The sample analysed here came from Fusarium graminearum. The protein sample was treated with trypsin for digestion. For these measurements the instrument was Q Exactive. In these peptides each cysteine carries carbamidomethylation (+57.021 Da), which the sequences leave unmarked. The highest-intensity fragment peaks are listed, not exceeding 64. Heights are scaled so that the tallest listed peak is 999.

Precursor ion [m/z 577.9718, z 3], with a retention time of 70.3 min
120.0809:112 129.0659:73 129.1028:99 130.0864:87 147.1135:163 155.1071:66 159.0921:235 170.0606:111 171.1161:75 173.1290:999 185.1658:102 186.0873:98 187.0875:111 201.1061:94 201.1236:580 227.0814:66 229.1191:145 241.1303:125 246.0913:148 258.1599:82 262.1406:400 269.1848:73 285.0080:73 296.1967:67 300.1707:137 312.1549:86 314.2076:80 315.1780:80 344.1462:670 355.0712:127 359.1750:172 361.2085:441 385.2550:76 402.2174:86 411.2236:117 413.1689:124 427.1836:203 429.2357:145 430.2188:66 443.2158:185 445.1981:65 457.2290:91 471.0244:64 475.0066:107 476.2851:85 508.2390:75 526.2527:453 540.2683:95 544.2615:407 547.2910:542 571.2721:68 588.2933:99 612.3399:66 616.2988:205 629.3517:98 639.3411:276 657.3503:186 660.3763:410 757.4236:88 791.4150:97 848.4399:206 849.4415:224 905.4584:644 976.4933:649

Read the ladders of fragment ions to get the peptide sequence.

Charge 3+ and m/z 577.9718 put the neutral mass of the precursor at 1730.894 Da.

In the y series, reading runs from the C-terminus and begins at water plus a proton (19.018):
y1 147.1135: +128.0957 = K
y2 262.1406: +115.0271 = D
y3 361.2085: +99.0679 = V
y4 547.2910: +186.0825 = W
y5 660.3763: +113.0853 = L/I
y6 791.4150: +131.0387 = M
y7 848.4399: +57.0249 = G
y8 905.4584: +57.0185 = G
y9 976.4933: +71.0349 = A
Step from the final y ion to the whole peptide (MH+): 755.41 = a gap, not read here

We read the b series from the N-terminus, starting from a proton (1.007):
b2 201.1236: +200.1163 = perhaps L/I + S, or T + V (order unknown)
b3 314.2076: +113.0840 = L/I
b4 429.2357: +115.0281 = D
b5 544.2615: +115.0258 = D
b6 657.3503: +113.0888 = L/I

Joining the ladders at b 657.3503 and y 976.4933: 99.06 = V

What the steps support is (200.1163 Da)LDDLVAGGMLWVDK; they leave the rest open. Mass does not tell L from I, so L stands for either.

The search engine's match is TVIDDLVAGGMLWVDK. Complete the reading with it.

Gap 200.1163 -> TV (200.116)
The whole peptide comes to 1730.891 Da, against 1730.894 measured.

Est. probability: 99%
What each peak is:
129.0659 → internal-AG
129.1028 → y1-18
130.0864 → y1-17
147.1135 → y1
159.0921 → imm(W)
173.1290 → a2
186.0873 → internal-AGG
201.1236 → b2
229.1191 → internal-ID
246.0913 → internal-GGM
262.1406 → y2
296.1967 → b3-18
300.1707 → internal-LW
314.2076 → b3
344.1462 → internal-IDD
359.1750 → internal-GGML
361.2085 → y3
411.2236 → b4-18
429.2357 → b4
443.2158 → internal-VIDD
457.2290 → internal-IDDL
526.2527 → b5-18
544.2615 → b5
547.2910 → y4
629.3517 → a6
639.3411 → b6-18
657.3503 → b6
660.3763 → y5
791.4150 → y6
848.4399 → y7
849.4415 → y7 iso1
905.4584 → y8
976.4933 → y9